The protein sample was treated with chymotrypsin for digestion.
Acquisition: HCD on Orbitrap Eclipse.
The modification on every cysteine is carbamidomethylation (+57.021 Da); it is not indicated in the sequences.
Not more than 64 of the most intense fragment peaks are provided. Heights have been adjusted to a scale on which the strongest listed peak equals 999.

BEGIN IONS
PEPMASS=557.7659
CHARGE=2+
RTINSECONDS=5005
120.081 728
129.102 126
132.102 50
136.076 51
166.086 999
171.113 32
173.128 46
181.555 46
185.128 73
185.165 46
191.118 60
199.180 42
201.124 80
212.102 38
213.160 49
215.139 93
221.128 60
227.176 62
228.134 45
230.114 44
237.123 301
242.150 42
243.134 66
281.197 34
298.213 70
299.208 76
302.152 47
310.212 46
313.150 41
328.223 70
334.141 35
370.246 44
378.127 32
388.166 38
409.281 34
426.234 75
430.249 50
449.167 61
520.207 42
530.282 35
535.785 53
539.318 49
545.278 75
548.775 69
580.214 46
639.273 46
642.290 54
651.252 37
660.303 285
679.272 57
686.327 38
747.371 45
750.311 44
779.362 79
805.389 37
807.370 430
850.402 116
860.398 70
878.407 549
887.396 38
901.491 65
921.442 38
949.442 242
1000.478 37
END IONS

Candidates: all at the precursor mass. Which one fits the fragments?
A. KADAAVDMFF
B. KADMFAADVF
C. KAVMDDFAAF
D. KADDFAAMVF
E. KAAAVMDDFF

KAVMDDFAAF, candidate C. Tally of matched b and y ions: 3 for A, 2 for B, 9 for C, 2 for D and 3 for E.

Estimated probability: 99%
Fragment ions: {"F immonium": 120.081, "y(1)+": 166.086, "internal AV": 171.113, "y(2)+": 237.123, "b(3)-H2O+": 281.197, "b(3)+": 299.208, "internal AVM": 302.152, "internal DFA": 334.141, "internal DDF": 378.127, "b(4)+": 430.249, "internal DDFA": 449.167, "b(5)+": 545.278, "b(6)-H2O+": 642.290, "b(6)+": 660.303, "b(7)+": 807.370, "b(8)-H2O+": 860.398, "b(8)+": 878.407, "b(9)+": 949.442}